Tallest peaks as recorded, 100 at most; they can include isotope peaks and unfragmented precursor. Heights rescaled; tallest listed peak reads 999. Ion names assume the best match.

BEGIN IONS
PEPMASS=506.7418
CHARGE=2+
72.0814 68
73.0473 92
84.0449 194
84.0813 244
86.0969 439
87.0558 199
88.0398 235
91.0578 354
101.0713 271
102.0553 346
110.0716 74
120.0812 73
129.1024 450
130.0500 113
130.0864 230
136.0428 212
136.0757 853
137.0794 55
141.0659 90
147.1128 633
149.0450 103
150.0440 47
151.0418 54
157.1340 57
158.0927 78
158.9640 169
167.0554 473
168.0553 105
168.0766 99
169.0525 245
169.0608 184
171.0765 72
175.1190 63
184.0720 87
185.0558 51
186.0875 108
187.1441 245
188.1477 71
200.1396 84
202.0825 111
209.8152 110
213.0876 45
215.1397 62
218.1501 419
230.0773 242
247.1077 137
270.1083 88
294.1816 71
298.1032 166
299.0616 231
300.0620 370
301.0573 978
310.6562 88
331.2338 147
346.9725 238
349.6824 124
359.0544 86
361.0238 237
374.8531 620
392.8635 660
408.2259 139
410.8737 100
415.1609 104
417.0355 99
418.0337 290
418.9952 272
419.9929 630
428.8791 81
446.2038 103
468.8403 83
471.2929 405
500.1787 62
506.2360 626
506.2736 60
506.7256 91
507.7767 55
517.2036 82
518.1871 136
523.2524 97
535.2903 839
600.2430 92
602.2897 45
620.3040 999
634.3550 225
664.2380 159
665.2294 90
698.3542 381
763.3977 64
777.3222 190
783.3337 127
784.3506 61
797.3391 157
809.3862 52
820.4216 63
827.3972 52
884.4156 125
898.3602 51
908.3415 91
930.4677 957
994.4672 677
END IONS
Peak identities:
m/z 147.1128: y1 +K
m/z 218.1501: y2 +A
m/z 331.2338: y3 +I
m/z 535.2903: y5 +GM(ox)
m/z 698.3542: y6 +Y
m/z 349.6824: y6²⁺
m/z 827.3972: y7 +E
m/z 884.4156: y8 +G
m/z 186.0875: b2 +QG
m/z 129.1024: y1-H2O
m/z 130.0864: y1-NH3
m/z 200.1396: y2-H2O
m/z 471.2929: y5-CH4SO
m/z 634.3550: y6-CH4SO
m/z 763.3977: y7-CH4SO
m/z 809.3862: y7-H2O
m/z 820.4216: y8-CH4SO
m/z 168.0766: b2-H2O
m/z 169.0608: b2-NH3
m/z 298.1032: b3-NH3
m/z 517.2036: b5-H2O
m/z 518.1871: b5-NH3
m/z 664.2380: b6-H2O
m/z 665.2294: b6-NH3
m/z 777.3222: b7-H2O
m/z 101.0713: a1
m/z 158.0927: a2
m/z 84.0449: immonium E-H2O
m/z 84.0813: immonium K-NH3
m/z 86.0969: immonium L/I
m/z 102.0553: immonium E
m/z 136.0757: immonium Y
m/z 137.0794: immonium Y isotope
Peptide call: QGEYGM(ox)IAK
Assignment confidence: near certain, 99%
Elemental formula: C43H69N11O15S; Calculated mass: 1011.4695 Da; Explained intensity: 37%; Bond coverage: 7 of 8; Protein: Uncharacterized protein (NVIE_024920, A0A060HJN1); Measured neutral mass: 1011.469 Da

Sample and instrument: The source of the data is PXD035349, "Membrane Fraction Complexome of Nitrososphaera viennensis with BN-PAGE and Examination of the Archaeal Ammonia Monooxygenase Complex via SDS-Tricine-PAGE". The biological source of the sample is Nitrososphaera viennensis EN76. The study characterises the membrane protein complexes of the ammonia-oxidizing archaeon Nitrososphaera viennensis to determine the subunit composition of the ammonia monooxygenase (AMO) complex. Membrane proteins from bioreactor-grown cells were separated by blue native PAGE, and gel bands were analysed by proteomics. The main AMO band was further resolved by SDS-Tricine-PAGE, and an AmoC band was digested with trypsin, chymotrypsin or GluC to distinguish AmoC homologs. Sample details: strain: EN76; material: membrane fraction; medium: freshwater medium with ammonium chloride and pyruvate; setting: continuous bioreactor culture; extract: n-dodecyl-beta-D-maltoside solubilised membrane proteins, gel bands. The digest was prepared with trypsin. Acquisition was done on Q Exactive HF. The peak lists were processed by MaxQuant, which moves fragments of known charge to their 1+ m/z.